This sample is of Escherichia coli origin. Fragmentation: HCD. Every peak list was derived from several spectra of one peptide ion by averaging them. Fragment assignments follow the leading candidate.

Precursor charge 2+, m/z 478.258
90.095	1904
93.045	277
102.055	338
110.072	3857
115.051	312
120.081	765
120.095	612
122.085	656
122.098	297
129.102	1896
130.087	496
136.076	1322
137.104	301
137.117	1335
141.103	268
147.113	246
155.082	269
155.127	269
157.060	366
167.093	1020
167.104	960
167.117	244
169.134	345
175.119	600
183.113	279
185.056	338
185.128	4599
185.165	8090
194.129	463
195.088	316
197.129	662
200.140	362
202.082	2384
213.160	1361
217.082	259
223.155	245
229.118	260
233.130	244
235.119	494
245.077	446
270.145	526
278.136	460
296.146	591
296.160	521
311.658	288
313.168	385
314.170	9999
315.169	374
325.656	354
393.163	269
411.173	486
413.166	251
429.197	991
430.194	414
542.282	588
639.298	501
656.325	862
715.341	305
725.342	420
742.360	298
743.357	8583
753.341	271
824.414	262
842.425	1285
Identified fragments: 102.055 is imm(E); 167.117 is y1-H2O; 185.128 is y1; 185.165 is a2; 202.082 is int(SN); 213.160 is b2; 217.082 is int(DE-CO); 229.118 is int(ID); 245.077 is int(DE); 296.160 is y2-H2O; 314.170 is y2; 315.169 is int(SNI); 429.197 is y3; 430.194 is int(SNID); 542.282 is y4; 639.298 is y5-NH3; 656.325 is y5; 725.342 is y6-H2O; 743.357 is y6; 824.414 is y7-H2O; 842.425 is y7
ID: LVSNIDER(+10)
Certainty: 0.99
Mods: a heavy SILAC label on R8 | Formula: C33[13C]6H68N8[15N]4O15 | Calculated monoisotopic mass: 954.5010 Da | Share of listed intensity explained: 62% | Bonds covered: 7 of 7 | Source protein: Uracil phosphoribosyltransferase (upp, P0A8F0) | Location: 117-124 | Stretches of unproven order: none